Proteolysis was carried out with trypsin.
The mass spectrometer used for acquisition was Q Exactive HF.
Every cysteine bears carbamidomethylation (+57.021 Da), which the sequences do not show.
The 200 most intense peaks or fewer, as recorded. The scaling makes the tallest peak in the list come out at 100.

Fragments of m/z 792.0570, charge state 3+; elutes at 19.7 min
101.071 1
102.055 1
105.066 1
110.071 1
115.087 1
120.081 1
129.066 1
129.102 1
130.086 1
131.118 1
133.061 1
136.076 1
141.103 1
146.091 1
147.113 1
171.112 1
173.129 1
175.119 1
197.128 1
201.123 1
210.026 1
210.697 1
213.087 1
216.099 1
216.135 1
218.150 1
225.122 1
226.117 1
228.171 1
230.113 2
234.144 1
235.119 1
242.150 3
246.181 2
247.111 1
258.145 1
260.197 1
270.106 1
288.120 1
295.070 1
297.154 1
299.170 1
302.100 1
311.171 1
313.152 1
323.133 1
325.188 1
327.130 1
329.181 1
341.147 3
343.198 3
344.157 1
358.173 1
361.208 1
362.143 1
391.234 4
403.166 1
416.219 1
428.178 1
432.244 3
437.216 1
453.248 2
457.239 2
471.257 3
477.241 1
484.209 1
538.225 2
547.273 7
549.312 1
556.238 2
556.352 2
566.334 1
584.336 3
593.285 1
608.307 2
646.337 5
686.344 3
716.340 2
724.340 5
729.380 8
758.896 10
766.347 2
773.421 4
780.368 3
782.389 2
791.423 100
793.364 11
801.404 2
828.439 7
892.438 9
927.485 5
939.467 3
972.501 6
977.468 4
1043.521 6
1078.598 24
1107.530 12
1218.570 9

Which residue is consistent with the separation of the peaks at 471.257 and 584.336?
Gap 113.079: leucine or isoleucine (L/I), residue mass 113.084.

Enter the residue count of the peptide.
The peptide is 21 residues long.

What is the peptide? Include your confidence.
LQTQLSQQPDQSQVM[Oxidation]VDADVK
Assignment confidence: confident

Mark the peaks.
  101.071 imm. Q
  129.102 y1-H2O
  130.086 y1-NH3
  147.113 y1
  225.122 b2-NH3
  228.171 y2-H2O
  242.150 b2
  246.181 y2
  302.100 DAD internal
  311.171 QLS-H2O internal
  325.188 b3-H2O
  329.181 QLS internal
  341.147 QPD internal
  343.198 b3
  344.157 SQQ internal
  358.173 QTQ internal
  361.208 y3
  428.178 PDQS internal
  432.244 y4
  453.248 b4-H2O
  457.239 QLSQ internal
  471.257 b4
  547.273 y5
  556.238 PDQSQ internal
  566.334 b5-H2O
  584.336 b5
  646.337 y6
  724.340 y13++
  729.380 y7-CH4SO
  892.438 y8
  927.485 b8
  1107.530 y10
  1218.570 y11-NH3

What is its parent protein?
Mitochondrial import receptor subunit TOM40 (PPAR00522_LOCUS12529, A0A7S0V429, Polytomella parva), residues 142 to 162.

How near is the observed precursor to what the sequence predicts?
The theoretical value, m/z 792.0567, yields a relative error of +0.4 ppm.

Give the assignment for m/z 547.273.
m/z 547.273 is assigned as y5, that is, the last 5 residues (DADVK), charge 1+.